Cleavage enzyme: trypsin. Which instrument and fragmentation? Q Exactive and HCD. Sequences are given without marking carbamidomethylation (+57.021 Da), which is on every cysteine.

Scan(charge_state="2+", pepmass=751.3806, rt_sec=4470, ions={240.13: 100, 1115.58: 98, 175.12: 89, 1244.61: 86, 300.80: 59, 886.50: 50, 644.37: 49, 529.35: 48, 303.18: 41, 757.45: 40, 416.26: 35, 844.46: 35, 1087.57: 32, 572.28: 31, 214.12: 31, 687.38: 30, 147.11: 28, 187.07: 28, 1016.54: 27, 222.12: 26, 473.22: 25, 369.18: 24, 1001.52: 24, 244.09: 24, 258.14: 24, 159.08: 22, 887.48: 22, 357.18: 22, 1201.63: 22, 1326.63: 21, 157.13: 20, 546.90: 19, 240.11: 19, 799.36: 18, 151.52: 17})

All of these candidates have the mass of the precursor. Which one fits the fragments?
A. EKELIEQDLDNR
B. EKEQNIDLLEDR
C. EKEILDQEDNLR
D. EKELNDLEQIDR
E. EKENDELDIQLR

Answer E: EKENDELDIQLR.

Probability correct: 0.99
Fragment matches:
175.12: y1
240.13: b2-H2O
244.09: int EN
258.14: b2
357.18: int DIQ
369.18: b3-H2O
416.26: y3
529.35: y4
644.37: y5
757.45: y6
886.50: y7
1001.52: y8
1115.58: y9
1244.61: y10